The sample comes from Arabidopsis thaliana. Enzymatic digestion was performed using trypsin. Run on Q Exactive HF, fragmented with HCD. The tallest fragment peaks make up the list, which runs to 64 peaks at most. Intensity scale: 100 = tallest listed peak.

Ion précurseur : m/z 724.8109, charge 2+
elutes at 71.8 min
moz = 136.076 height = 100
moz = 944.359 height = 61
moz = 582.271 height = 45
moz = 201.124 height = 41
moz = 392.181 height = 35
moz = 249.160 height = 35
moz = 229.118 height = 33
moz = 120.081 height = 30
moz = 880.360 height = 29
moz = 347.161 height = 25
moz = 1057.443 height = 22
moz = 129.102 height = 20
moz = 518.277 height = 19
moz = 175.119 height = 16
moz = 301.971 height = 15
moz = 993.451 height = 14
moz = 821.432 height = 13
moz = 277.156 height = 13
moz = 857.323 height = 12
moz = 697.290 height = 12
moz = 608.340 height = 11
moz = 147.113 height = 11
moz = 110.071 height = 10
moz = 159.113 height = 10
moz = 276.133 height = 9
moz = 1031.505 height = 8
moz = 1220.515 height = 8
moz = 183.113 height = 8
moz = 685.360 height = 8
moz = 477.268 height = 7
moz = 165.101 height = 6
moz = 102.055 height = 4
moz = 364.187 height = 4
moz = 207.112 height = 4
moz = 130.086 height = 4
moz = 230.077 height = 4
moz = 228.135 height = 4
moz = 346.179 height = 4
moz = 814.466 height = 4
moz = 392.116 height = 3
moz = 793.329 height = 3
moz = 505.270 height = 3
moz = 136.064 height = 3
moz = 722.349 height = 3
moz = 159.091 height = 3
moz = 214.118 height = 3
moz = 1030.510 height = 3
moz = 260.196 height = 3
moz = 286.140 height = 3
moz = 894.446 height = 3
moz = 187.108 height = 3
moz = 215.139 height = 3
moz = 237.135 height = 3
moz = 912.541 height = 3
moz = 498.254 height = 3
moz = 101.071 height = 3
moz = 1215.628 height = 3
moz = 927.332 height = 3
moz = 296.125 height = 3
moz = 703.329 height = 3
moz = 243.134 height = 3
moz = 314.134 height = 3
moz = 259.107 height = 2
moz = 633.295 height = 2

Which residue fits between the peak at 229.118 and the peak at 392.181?
The spacing of 163.063 matches tyrosine (Y), whose residue mass is 163.063.

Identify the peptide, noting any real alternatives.
N[Deamidated]LYLSC[Carbamidomethyl]DPYM[Oxidation]R
Conf.: 0.98
Alternatives: nothing close

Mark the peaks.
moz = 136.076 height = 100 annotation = immonium Y
moz = 944.359 height = 61 annotation = y7
moz = 582.271 height = 45 annotation = y4
moz = 201.124 height = 41 annotation = a2
moz = 392.181 height = 35 annotation = b3
moz = 249.160 height = 35 annotation = internal LY-CO
moz = 229.118 height = 33 annotation = b2
moz = 120.081 height = 30 annotation = ?
moz = 880.360 height = 29 annotation = y7-CH4SO
moz = 347.161 height = 25 annotation = ?
moz = 1057.443 height = 22 annotation = y8
moz = 129.102 height = 20 annotation = ?
moz = 518.277 height = 19 annotation = ?
moz = 175.119 height = 16 annotation = y1
moz = 301.971 height = 15 annotation = ?
moz = 993.451 height = 14 annotation = y8-CH4SO
moz = 821.432 height = 13 annotation = ?
moz = 277.156 height = 13 annotation = internal LY
moz = 857.323 height = 12 annotation = y6
moz = 697.290 height = 12 annotation = y5
moz = 608.340 height = 11 annotation = ?
moz = 147.113 height = 11 annotation = ?
moz = 110.071 height = 10 annotation = ?
moz = 159.113 height = 10 annotation = ?
moz = 276.133 height = 9 annotation = ?
moz = 1031.505 height = 8 annotation = ?
moz = 1220.515 height = 8 annotation = y9
moz = 183.113 height = 8 annotation = ?
moz = 685.360 height = 8 annotation = ?
moz = 477.268 height = 7 annotation = a4
moz = 165.101 height = 6 annotation = ?
moz = 102.055 height = 4 annotation = ?
moz = 364.187 height = 4 annotation = a3
moz = 207.112 height = 4 annotation = ?
moz = 130.086 height = 4 annotation = ?
moz = 230.077 height = 4 annotation = ?
moz = 228.135 height = 4 annotation = ?
moz = 346.179 height = 4 annotation = ?
moz = 814.466 height = 4 annotation = ?
moz = 392.116 height = 3 annotation = ?
moz = 793.329 height = 3 annotation = y6-CH4SO
moz = 505.270 height = 3 annotation = b4
moz = 136.064 height = 3 annotation = ?
moz = 722.349 height = 3 annotation = ?
moz = 159.091 height = 3 annotation = ?
moz = 214.118 height = 3 annotation = ?
moz = 1030.510 height = 3 annotation = ?
moz = 260.196 height = 3 annotation = ?
moz = 286.140 height = 3 annotation = ?
moz = 894.446 height = 3 annotation = ?
moz = 187.108 height = 3 annotation = ?
moz = 215.139 height = 3 annotation = ?
moz = 237.135 height = 3 annotation = ?
moz = 912.541 height = 3 annotation = ?
moz = 498.254 height = 3 annotation = ?
moz = 101.071 height = 3 annotation = ?
moz = 1215.628 height = 3 annotation = ?
moz = 927.332 height = 3 annotation = y7-NH3
moz = 296.125 height = 3 annotation = ?
moz = 703.329 height = 3 annotation = ?
moz = 243.134 height = 3 annotation = ?
moz = 314.134 height = 3 annotation = ?
moz = 259.107 height = 2 annotation = ?
moz = 633.295 height = 2 annotation = y5-CH4SO

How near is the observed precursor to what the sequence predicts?
With a calculated m/z of 724.8129, the error comes to -2.7 ppm.